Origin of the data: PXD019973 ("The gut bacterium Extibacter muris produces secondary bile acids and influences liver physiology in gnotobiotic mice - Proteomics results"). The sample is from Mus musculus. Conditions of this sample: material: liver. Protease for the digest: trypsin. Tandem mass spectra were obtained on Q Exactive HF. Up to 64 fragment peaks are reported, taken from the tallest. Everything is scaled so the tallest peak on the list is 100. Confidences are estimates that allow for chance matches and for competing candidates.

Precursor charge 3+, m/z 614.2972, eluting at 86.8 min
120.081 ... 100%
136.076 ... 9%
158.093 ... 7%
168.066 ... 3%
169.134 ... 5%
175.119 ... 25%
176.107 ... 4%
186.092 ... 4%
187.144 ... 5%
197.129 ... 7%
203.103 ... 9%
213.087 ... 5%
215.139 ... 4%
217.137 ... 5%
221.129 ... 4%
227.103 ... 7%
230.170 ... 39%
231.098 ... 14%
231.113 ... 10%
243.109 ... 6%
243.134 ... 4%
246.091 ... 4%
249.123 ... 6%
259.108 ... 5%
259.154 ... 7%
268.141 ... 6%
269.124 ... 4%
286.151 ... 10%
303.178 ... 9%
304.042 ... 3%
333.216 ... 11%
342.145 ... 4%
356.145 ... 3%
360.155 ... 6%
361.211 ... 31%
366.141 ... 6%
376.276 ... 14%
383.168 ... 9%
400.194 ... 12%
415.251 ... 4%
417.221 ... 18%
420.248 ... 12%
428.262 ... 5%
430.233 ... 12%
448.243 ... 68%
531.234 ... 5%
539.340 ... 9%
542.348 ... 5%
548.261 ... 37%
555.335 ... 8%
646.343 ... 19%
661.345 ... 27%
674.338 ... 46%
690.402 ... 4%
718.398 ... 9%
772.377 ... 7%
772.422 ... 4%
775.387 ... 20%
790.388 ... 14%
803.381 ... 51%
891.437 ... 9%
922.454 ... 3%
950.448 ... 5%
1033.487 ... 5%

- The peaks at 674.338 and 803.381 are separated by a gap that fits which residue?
  The difference is 129.043, which corresponds to glutamate (E), residue mass 129.043.

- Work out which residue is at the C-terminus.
  R, that is, arginine.

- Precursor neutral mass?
  The neutral mass is 1839.870 Da, from (m/z − 1.00728) × 3.

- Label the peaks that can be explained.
  120.081 (immonium F), 158.093 (y1-NH3), 175.119 (y1), 203.103 (internal TE-CO), 213.087 (internal TE-H2O), 215.139 (internal EI-CO), 221.129 (internal FT-CO), 227.103 (internal PE), 230.170 (intact tag), 231.098 (internal TE), 231.113 (internal FT-H2O), 243.109 (internal NQ), 243.134 (internal EI), 246.091 (internal MN), 249.123 (internal FT), 286.151 (y2-NH3), 303.178 (y2), 333.216 (a1), 356.145 (internal PEE), 361.211 (b1), 400.194 (y3-NH3), 417.221 (y3), 420.248 (a2), 430.233 (b2-H2O), 448.243 (b2), 531.234 (y4-NH3), 548.261 (y4), 646.343 (a4), 661.345 (y5), 674.338 (b4), 772.377 (y6-H2O), 775.387 (a5), 790.388 (y6), 803.381 (b5), 891.437 (y7), 922.454 (a6), 950.448 (b6), 1033.487 (b7-H2O)

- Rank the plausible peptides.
  [TMT6plex]-MSPEEFTEIMNQR [0.99]

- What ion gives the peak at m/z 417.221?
  That's y3 at m/z 417.221, in other words the last 3 residues (NQR), charge 1+.